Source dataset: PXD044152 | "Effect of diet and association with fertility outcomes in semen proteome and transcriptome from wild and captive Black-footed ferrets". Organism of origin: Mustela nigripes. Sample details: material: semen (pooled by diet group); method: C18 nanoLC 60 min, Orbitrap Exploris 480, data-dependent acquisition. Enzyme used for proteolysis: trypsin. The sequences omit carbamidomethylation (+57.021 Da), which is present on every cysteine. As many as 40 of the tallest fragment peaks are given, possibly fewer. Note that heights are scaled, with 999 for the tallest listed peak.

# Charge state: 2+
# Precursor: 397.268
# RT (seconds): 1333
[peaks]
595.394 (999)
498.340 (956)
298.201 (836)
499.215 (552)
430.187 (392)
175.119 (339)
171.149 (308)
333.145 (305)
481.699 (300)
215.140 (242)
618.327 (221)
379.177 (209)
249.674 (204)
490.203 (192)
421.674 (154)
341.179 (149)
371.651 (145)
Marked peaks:
a2: 171.15
y1: 175.12
y4++: 249.67
y5++: 298.20
y4: 498.34
y5: 595.39
Top hit: VVPPILR (0.90)
Mods: none
Formula: C38H68N10O8
Theoretical neutral mass: 792.5222 Da
Matched intensity: 56%
Cleavages seen: 3 of 6
From protein: Uncharacterized protein C17orf98 homolog (CUNH17orf98, A0A8U0N1R0)
Location: 59-65
Measured neutral mass: 792.521 Da
Order not fixed by the main ion series: P4-L6